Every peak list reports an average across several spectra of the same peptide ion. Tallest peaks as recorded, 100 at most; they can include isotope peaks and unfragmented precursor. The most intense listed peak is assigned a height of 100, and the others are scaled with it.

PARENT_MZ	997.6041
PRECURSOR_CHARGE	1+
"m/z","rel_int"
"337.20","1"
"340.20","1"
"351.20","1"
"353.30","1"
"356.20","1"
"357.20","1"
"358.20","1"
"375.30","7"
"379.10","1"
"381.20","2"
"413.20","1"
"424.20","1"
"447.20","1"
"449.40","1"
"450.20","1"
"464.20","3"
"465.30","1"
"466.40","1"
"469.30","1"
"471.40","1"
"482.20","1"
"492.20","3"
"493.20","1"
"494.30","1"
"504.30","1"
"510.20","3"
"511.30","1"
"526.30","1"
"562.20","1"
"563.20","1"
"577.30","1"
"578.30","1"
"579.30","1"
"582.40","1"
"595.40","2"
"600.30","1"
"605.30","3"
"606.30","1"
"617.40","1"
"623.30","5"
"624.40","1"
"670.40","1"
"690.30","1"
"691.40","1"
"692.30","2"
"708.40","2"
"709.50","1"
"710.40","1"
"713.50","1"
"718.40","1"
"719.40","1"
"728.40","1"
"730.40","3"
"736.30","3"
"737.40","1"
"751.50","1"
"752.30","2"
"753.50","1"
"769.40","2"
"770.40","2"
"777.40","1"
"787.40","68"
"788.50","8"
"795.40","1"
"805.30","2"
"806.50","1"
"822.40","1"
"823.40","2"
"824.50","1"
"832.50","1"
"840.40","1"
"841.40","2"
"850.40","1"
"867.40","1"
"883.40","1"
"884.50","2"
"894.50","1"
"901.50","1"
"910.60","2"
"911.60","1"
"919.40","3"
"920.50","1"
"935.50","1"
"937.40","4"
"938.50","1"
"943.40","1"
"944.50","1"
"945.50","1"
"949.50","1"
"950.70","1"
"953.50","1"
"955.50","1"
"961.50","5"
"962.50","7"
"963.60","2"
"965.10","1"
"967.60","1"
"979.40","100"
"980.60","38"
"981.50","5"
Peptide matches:
1. LPGILELSR (0.99)
Modifications: none
Calculated monoisotopic mass: 996.5968 Da
Matched intensity: 53%
Backbone bonds with an ion: 2 of 8
Source protein: Succinate dehydrogenase flavoprotein subunit (sdhA, P0AC41)
Position in protein: 327-335
Order not shown by the fragments: L1-P2, I4-R9
Peak identities: 605.30 is b6-H2O; 606.30 is b6-H2O isotope; 730.40 is y6; 787.40 is y7; 788.50 is y7 isotope; 979.40 is precursor-H2O

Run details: The sample analysed here came from Escherichia coli. Fragmentation mode: CID. Fragments were measured at unit resolution, so match them within 0.5 m/z.